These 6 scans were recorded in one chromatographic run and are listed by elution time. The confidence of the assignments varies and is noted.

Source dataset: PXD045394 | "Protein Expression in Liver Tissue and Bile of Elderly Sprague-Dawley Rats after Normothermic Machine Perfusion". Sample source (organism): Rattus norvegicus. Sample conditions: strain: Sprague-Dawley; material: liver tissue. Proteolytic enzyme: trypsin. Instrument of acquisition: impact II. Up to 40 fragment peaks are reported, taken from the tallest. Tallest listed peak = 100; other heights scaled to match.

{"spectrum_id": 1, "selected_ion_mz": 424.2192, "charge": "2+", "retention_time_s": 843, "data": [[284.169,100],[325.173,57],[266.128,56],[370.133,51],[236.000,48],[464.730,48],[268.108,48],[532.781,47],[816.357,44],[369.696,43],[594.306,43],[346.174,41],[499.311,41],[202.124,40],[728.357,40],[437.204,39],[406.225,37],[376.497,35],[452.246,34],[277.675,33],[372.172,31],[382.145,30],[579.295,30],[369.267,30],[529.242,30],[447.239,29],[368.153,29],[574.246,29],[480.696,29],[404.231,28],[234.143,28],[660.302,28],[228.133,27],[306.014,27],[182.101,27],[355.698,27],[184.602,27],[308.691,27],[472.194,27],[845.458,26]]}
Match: not identified
Observed mass: 846.424 Da

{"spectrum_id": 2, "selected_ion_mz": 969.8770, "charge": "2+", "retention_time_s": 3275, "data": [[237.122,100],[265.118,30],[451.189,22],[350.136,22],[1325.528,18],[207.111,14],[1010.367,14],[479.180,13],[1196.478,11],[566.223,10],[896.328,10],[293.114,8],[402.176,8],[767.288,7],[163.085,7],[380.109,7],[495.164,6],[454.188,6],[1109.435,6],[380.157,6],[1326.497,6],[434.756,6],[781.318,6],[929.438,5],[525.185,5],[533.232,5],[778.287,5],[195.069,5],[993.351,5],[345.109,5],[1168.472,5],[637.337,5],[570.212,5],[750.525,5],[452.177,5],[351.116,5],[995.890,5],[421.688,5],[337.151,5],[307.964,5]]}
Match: unassigned
Observed mass: 1937.739 Da

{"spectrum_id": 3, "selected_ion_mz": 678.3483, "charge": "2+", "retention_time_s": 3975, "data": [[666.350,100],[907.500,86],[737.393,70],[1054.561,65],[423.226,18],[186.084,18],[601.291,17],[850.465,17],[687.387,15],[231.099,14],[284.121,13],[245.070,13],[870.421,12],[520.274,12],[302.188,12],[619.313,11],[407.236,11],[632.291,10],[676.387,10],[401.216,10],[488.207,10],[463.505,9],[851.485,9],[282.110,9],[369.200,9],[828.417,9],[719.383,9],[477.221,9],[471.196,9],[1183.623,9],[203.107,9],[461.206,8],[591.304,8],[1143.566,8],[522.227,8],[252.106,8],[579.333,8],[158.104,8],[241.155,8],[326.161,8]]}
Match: not identified
Observed mass: 1354.682 Da

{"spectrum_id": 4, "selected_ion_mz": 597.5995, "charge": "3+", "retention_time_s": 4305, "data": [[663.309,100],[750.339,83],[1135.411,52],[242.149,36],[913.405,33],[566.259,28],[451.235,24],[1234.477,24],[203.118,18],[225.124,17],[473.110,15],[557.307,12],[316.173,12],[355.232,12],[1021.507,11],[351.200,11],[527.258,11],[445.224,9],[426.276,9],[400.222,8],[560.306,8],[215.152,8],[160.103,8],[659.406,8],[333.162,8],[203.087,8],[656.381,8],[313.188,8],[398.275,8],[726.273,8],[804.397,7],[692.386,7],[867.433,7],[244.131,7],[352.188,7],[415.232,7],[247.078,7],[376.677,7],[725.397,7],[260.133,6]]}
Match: unknown
Observed mass: 1789.777 Da

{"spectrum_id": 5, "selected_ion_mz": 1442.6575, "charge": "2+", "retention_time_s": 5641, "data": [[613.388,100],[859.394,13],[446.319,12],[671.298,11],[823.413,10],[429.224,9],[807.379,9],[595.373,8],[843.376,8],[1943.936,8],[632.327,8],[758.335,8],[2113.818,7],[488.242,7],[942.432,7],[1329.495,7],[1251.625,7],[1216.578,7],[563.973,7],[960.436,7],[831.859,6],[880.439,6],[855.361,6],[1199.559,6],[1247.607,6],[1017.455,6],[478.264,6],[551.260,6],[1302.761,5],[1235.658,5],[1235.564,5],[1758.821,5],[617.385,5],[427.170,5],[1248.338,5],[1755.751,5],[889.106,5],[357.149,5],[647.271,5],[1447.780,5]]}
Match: GM(+15.99)WGLVNNAGISTFGEVEFTSMETYK (confidence 60%)
Observed mass: 2883.300 Da
Assignments: y5 (671.298), y6 (758.335), y7 (859.394), b9-NH3 (942.432), b12-NH3 (1199.559), b12 (1216.578), y23²⁺ (1247.607), y15 (1755.751)

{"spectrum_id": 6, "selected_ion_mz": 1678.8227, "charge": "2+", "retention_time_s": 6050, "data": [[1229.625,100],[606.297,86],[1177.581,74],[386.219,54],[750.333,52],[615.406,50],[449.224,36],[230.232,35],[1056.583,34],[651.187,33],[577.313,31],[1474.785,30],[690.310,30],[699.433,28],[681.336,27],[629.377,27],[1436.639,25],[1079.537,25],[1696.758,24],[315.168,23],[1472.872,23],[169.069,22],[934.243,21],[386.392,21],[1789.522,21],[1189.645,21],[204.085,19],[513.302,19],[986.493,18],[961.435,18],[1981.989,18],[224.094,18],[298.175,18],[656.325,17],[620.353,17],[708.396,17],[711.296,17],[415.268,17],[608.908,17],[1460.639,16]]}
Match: VVNVTGGVSFLNSVTPMDYFPGLNLEGYPNR (confidence 60%)
Observed mass: 3355.631 Da
Assignments: int(VTP) (298.175), int(NVT) (315.168), y3 (386.219), b5 (513.302), y5 (606.297), b8-H2O (708.396), y11 (1229.625), b15 (1474.785)